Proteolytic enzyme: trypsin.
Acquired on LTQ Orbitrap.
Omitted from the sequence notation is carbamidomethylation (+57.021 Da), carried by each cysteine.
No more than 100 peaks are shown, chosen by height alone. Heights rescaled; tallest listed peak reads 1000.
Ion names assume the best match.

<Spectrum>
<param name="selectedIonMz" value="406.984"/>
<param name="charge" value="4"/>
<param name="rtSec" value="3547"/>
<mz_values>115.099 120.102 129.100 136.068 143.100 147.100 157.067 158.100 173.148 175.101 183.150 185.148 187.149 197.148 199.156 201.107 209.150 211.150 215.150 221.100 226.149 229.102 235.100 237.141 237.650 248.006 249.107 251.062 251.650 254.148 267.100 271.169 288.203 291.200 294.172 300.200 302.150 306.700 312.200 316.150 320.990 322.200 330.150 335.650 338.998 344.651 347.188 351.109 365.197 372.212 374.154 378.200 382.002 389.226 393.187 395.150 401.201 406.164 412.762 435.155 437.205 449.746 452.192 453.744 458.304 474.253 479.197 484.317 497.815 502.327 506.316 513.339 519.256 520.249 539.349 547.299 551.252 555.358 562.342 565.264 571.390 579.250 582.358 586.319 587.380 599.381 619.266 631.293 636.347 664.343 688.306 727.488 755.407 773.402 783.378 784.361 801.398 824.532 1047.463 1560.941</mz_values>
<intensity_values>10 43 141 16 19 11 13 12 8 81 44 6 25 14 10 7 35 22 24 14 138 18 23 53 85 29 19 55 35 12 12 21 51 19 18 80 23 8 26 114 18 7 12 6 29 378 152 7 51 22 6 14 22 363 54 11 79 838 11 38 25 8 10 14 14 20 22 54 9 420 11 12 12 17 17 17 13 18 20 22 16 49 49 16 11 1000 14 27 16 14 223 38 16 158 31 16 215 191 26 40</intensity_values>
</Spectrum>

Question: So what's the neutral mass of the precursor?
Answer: Neutral mass = 4 × (m/z − 1.00728) = 1623.907 Da.

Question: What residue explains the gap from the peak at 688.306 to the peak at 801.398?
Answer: For a gap of 113.092, the match is leucine or isoleucine (L/I), with residue mass 113.084.

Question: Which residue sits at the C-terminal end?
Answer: R, that is, arginine.

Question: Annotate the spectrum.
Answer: y2 at 288.203 | y4 at 502.327 | y5 at 599.381 | y5++ at 300.200 | y6 at 727.488 | y7 at 824.532 | y7++ at 412.762 | y9++ at 497.815 | y10++ at 562.342 | b3 at 365.197 | b5 at 631.293 | b5++ at 316.150 | b6 at 688.306 | b7 at 801.398 | b7++ at 401.201 | y4-H2O at 484.317 | y5-NH3 at 582.358 | b3-H2O at 347.188 | b6-H2O++ at 335.650 | b7-H2O at 783.378 | b7-NH3 at 784.361 | a7 at 773.402

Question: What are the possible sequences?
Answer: HVQHEGLPKPLTLR
Estimated probability: 0.99

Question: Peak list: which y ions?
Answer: y2, y4, y5, y6, y7, y9 and y10.

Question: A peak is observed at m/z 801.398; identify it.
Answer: m/z 801.398, ion b7, the first 7 residues (HVQHEGL), charge 1+.

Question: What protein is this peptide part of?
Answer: HLA class I histocompatibility antigen, A alpha chain (HLA-A, P04439), residues 284 to 297; the same sequence is also encoded elsewhere (other genes: 1).

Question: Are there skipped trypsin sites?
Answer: Zero.